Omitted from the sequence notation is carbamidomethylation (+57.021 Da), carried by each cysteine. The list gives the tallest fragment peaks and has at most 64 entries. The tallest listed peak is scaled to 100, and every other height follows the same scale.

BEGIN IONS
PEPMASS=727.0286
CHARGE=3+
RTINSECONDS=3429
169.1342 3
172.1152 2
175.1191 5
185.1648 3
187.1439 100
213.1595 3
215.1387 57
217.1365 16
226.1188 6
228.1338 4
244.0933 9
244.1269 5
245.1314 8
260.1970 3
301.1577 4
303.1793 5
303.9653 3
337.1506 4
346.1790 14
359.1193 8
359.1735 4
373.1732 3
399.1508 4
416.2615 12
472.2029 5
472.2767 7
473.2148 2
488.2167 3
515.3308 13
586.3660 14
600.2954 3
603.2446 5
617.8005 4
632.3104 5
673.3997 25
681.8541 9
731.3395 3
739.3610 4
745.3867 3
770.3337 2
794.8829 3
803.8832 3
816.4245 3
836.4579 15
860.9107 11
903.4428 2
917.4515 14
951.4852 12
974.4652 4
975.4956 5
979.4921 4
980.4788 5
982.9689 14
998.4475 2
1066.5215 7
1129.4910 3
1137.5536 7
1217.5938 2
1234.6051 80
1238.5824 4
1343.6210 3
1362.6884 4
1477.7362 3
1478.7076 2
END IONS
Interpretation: TLMLNEDKPADDYSAVLQR
Confidence: firm, 99%
Molecular formula: C93H151N25O33S | Error: +0.6 ppm | Backbone bonds with an ion: 17 of 18 | Protein match: Sarcalumenin (Srl, Q7TQ48) | Residues: 40-58 | Taxon: Mus musculus | Neutral mass: 2178.064 Da
Assigned peaks: 187.1439 is a2 | 1234.6051 is y11 | 215.1387 is b2 | 673.3997 is y6 | 217.1365 is int LM-CO | 836.4579 is y7 | 982.9689 is y17²⁺ | 586.3660 is y5 | 346.1790 is b3 | 917.4515 is y16²⁺ | 515.3308 is y4 | 416.2615 is y3 | 951.4852 is y8 | 860.9107 is y15²⁺ | 681.8541 is y12²⁺ | 244.0933 is int NE | 245.1314 is int LM | 359.1193 is int NED | 1137.5536 is y10 | 1066.5215 is y9 | 175.1191 is y1 | 244.1269 is int DK | 303.1793 is y2 | 472.2029 is int LNED | 617.8005 is y11²⁺ | 359.1735 is int MLN | 739.3610 is y13²⁺ | 228.1338 is int LN | 399.1508 is int PADD | 974.4652 is y17-NH3²⁺ | 1362.6884 is y12 | 1343.6210 is b12 | 488.2167 is int MLNE | 803.8832 is y14²⁺ | 185.1648 is int VL-CO | 794.8829 is y14-H2O²⁺ | 213.1595 is int VL | 373.1732 is int EDK | 1477.7362 is y13 | 1217.5938 is y11-NH3
Likely also present: TIEEYAICPDLK [z=2] - 260.1970 is y2 | 472.2767 is y4 | 632.3104 is y5 | 745.3867 is y6 | 816.4245 is y7 | 979.4921 is y8

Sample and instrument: Derived from Mus musculus. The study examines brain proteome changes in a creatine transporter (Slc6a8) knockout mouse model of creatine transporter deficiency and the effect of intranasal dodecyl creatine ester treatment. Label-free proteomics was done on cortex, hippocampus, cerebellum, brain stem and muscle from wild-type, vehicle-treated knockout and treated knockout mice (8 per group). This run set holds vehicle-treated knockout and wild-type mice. The digestion used trypsin. MS2 spectra: HCD, acquired on Q Exactive HF.